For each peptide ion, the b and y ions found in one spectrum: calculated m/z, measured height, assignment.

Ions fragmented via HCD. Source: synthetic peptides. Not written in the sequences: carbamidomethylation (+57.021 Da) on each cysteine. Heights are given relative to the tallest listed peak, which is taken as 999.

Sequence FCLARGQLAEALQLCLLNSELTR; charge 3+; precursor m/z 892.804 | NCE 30
175.119   110 [y1]
276.167   140 [y2]
308.106   100 [b2]
389.251   170 [y3]
417.208   50 [b7²⁺]
421.190   30 [b3]
473.750   50 [b8²⁺]
492.228   40 [b4]
509.269   90 [b9²⁺]
518.293   120 [y4]
553.287   60 [y9²⁺]
573.790   380 [b10²⁺]
605.325   270 [y5]
609.308   639 [b11²⁺]
648.329   80 [b5]
665.850   180 [b12²⁺]
705.350   30 [b6]
719.368   669 [y6]
729.880   220 [b13²⁺]
786.422   200 [b14²⁺]
832.452   689 [y7]
866.437   60 [b15²⁺]
945.536   410 [y8]
979.521   30 [b17²⁺]
1017.530   170 [b9]
1105.567   999 [y9]
1146.572   280 [b10]
1217.609   360 [b11]
1218.651   839 [y10]
1330.694   320 [b12]
1346.710   360 [y11]
1458.752   140 [b13]
1459.794   150 [y12]
1530.831   30 [y13]
1571.836   80 [b14]

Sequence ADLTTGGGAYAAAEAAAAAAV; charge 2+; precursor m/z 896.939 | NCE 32
118.086   187 [y1]
189.123   593 [y2]
260.160   219 [y3]
300.155   624 [b3]
331.198   156 [y4]
401.203   999 [b4]
502.251   312 [b5]
559.272   219 [b6]
616.294   780 [b7]
673.315   281 [b8]
744.352   437 [b9]
907.416   281 [b10]
978.453   437 [b11]
1049.490   687 [b12]
1120.527   624 [b13]
1249.570   468 [b14]
1320.607   219 [b15]

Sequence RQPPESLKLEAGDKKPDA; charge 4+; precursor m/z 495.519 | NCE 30
191.614   87 [b3²⁺]
240.140   87 [b4²⁺]
279.666   87 [y5²⁺]
285.167   999 [b2]
302.135   261 [y3]
304.661   43 [b5²⁺]
337.179   43 [y6²⁺]
348.177   43 [b6²⁺]
365.690   130 [y7²⁺]
382.220   87 [b3]
401.209   348 [y8²⁺]
430.230   130 [y4]
457.921   304 [y13³⁺]
522.272   174 [y10²⁺]
525.309   87 [b9²⁺]
533.286   87 [y15³⁺]
558.325   87 [y5]
559.981   43 [b15³⁺]
565.637   43 [y16³⁺]
586.320   348 [y11²⁺]
589.830   217 [b10²⁺]
608.315   217 [b5]
625.349   43 [b11²⁺]
642.862   130 [y12²⁺]
686.378   304 [y13²⁺]
695.347   174 [b6]
711.373   87 [b13²⁺]
730.373   87 [y7]
750.899   87 [y14²⁺]
799.425   87 [y15²⁺]
801.410   43 [y8]
808.431   130 [b7]

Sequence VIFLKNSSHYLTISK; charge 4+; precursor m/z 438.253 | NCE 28
147.113   70 [y1]
213.160   120 [b2]
234.145   100 [y2]
347.229   30 [y3]
360.228   20 [b3]
426.566   40 [y11³⁺]
431.245   40 [y7²⁺]
448.277   70 [y4]
464.261   80 [y12³⁺]
474.761   20 [y8²⁺]
513.284   999 [y13³⁺]
513.790   10 [b9²⁺]
518.277   20 [y9²⁺]
550.979   440 [y14³⁺]
561.361   90 [y5]
575.299   120 [y10²⁺]
639.346   320 [y11²⁺]
695.888   200 [y12²⁺]
724.424   100 [y6]
769.422   60 [y13²⁺]
861.483   20 [y7]
1035.547   10 [y9]
1149.590   20 [y10]

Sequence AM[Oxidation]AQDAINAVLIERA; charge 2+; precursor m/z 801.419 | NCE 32
219.080   829 [b2]
246.156   200 [y2]
290.117   350 [b3]
375.199   300 [y3]
418.175   80 [b4]
488.283   350 [y4]
533.202   140 [b5]
592.835   90 [y11²⁺]
601.367   549 [y5]
604.240   110 [b6]
700.435   330 [y6]
717.324   40 [b7]
771.472   320 [y7]
885.515   999 [y8]
902.404   50 [b9]
998.599   629 [y9]
1069.636   569 [y10]
1184.663   839 [y11]
1312.722   300 [y12]
1383.759   539 [y13]

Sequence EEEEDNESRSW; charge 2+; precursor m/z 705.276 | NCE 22
205.097   416 [y1]
259.092   638 [b2]
292.129   805 [y2]
388.135   194 [b3]
448.230   333 [y3]
511.712   83 [y8²⁺]
517.178   111 [b4]
535.262   999 [y4]
559.715   55 [b9²⁺]
576.234   305 [y9²⁺]
603.231   139 [b10²⁺]
632.205   83 [b5]
640.755   55 [y10²⁺]
664.305   472 [y5]
746.247   55 [b6]
778.348   472 [y6]
875.290   83 [b7]
893.375   721 [y7]
1022.417   444 [y8]
1118.423   222 [b9]
1151.460   416 [y9]
1205.455   139 [b10]

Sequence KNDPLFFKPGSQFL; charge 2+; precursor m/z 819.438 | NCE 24
132.102   10 [y1]
243.145   90 [b2]
279.170   70 [y2]
358.172   999 [b3]
407.229   30 [y3]
455.225   20 [b4]
551.282   30 [y5]
568.309   130 [b5]
616.327   20 [b11²⁺]
640.856   90 [y11²⁺]
648.335   609 [y6]
680.356   170 [b12²⁺]
698.369   40 [y12²⁺]
715.377   210 [b6]
753.891   330 [b13²⁺]
755.390   60 [y13²⁺]
776.430   290 [y7]
862.446   280 [b7]
923.499   210 [y8]
990.541   330 [b8]
1070.567   180 [y9]
1144.615   20 [b10]
1183.651   40 [y10]
1231.647   40 [b11]
1280.704   929 [y11]
1359.706   20 [b12]
1395.731   160 [y12]
1509.774   150 [y13]

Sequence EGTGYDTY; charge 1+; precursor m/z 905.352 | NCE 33
182.081   515 [y1]
187.071   303 [b2]
283.129   999 [y2]
288.119   303 [b3]
345.140   454 [b4]
398.156   212 [y3]
508.204   303 [b5]
561.219   212 [y4]
623.231   121 [b6]